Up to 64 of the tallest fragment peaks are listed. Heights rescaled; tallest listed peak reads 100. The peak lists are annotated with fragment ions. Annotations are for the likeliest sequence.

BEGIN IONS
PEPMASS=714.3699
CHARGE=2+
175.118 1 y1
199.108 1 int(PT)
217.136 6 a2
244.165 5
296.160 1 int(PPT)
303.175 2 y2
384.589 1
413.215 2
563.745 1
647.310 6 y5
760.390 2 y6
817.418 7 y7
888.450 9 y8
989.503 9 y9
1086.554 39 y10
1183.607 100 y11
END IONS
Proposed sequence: MLPPTAGLSQEQR
Confidence: 99%
Modifications: none
Molecular formula: C60H102N18O20S
Intensity explained: 96%
Cleavages seen: 9 of 12
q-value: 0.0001

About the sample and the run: Species listed for the study: Spodoptera frugiperda and Trichoplusia ni. Experimental condition: strain: High Five; material: cells; extract: tryptic peptides, high pH reversed-phase prefractionated; method: MaxQuant Andromeda peak list, HCD FTMS. Protease for the digest: trypsin. The peak lists were processed by MaxQuant, which moves fragments of known charge to their 1+ m/z.